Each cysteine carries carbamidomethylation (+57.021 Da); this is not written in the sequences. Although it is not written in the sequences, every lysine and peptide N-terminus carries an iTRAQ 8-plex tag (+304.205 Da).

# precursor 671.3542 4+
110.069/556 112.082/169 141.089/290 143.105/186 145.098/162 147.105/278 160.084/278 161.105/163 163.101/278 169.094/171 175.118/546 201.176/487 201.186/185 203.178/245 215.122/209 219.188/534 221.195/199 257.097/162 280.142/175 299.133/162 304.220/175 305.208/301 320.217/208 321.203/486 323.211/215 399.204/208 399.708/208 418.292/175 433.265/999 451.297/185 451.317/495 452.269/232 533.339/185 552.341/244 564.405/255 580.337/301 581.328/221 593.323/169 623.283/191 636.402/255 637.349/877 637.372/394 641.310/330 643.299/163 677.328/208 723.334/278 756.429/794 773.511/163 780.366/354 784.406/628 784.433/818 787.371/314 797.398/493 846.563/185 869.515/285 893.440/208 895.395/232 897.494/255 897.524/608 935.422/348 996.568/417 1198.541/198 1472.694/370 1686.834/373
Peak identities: 110.069 imm. H, 175.118 y1+, 399.204 y6++, 399.708 y6++ 13C, 433.265 b1+, 552.341 a2+, 580.337 b2+, 637.372 b3+, 677.328 y12-H2O++, 756.429 a4+, 780.366 y6-NH3+, 784.433 b4+, 787.371 y14++, 797.398 y6+, 869.515 a5+, 893.440 y16++, 895.395 y7-NH3+, 897.524 b5+, 996.568 b6+, 1472.694 y13+, 1686.834 y15+
Peptide candidates:
#1 QFGFIVLTTSAGIMDHEEARR (0.99)
PTMs: only the fixed ones
Calculated mass: 2681.3902 Da
Backbone bonds with an ion: 10 of 20
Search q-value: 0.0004
Species: Mus musculus
Measured neutral mass: 2681.388 Da
Order not shown by the fragments: T9-D15, H16-R20

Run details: The analysed material came from Mus musculus. Recorded for this sample: material: cultured fibroblast cells; time: 24 h treatment; medium: DMEM with 10% fetal bovine serum; mixed in run: normal NIH-3T3 and Ras-transformed NIH-3T3 cells treated with vehicle (DMSO), geldanamycin, PU-H71 or pochoxime A. Proteolysis: trypsin. For these measurements the instrument was TripleTOF 5600.